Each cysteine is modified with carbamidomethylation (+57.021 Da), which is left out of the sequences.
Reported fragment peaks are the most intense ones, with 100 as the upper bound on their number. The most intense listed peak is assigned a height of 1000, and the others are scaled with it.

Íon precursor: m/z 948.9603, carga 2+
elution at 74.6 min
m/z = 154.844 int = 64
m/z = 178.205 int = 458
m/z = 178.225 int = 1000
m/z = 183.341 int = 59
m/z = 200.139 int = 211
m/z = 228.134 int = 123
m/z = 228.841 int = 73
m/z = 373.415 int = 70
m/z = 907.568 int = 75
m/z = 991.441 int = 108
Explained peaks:
991.441: y7
228.134: b2
200.139: a2
Candidates, best first: {"NLSSPFIFHEK[+114.0429]TSEF": 0.60, "something else": 0.40}
Measured neutral mass: 1895.906 Da

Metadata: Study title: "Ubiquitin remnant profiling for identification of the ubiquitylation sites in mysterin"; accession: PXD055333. Organism: Homo sapiens. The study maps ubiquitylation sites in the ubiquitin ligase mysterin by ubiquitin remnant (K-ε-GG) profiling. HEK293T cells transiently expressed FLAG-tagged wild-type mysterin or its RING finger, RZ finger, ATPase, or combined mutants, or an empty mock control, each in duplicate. Sample details: strain: HEK293T; material: cells; extract: K-ε-GG ubiquitin remnant peptide enrichment. Digestion enzyme: trypsin. Instrument: Orbitrap Fusion Lumos; fragmentation: HCD.